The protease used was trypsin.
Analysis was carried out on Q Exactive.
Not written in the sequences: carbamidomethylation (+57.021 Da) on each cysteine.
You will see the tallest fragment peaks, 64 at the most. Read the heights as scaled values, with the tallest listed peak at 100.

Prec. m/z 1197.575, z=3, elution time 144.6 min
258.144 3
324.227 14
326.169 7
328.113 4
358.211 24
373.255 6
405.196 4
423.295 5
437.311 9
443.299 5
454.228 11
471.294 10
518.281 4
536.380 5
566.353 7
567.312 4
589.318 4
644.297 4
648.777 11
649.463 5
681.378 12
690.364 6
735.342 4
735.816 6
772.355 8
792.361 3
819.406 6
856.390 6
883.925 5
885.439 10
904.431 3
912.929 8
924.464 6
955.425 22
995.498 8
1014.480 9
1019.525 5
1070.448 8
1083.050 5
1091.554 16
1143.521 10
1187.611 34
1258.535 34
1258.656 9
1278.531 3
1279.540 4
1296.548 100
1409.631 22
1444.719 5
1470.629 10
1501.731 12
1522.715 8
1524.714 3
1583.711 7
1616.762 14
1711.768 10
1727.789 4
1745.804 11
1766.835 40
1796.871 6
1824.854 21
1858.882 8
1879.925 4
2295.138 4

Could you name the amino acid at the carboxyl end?
Arginine, R.

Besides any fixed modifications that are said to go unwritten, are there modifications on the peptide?
No, none.

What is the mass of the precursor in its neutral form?
3589.703 Da, from (m/z − 1.00728) × 3.

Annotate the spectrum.
373.255: y(3) +VVR, 735.342: y(6) +SCD, 955.425: y(8) +GY, 1070.448: y(9) +D, 1296.548: y(11) +PE, 648.777: y(11)++, 1409.631: y(12) +L, 1522.715: y(13) +L, 1766.835: y(15) +PF, 883.925: y(15)++, 1879.925: y(16) +L, 644.297: b(6), 772.355: b(7) +Q, 885.439: b(8) +L, 1014.480: b(9) +E, 1143.521: b(10) +E, 1470.629: b(13) +DPD, 735.816: b(13)++, 1583.711: b(14) +L, 792.361: b(14)++, 1711.768: b(15) +Q, 856.390: b(15)++, 1824.854: b(16) +L, 912.929: b(16)++, 2295.138: b(20), 1278.531: y(11)-H2O, 324.227: internal-LLP, 326.169: internal-PDL, 328.113: internal-DPD, 358.211: internal-LPF, 454.228: internal-PDLQ, 471.294: internal-LPFL, 567.312: internal-PDLQL, 1279.540: y(11)-H2O iso1

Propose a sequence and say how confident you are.
  SDGREVQLEEDPDLQLPFLLPEDGYSCDVVR - 0.99

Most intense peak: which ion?
m/z 1296.548 is assigned as y(11), that is, the last 11 residues (PEDGYSCDVVR), charge 1+.

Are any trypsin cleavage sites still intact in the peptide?
Yes, 1: after R4.

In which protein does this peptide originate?
Afadin (AFDN, A0A671V565), residues 880 to 910.

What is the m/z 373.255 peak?
That's y(3) at m/z 373.255, in other words the last 3 residues (VVR), charge 1+.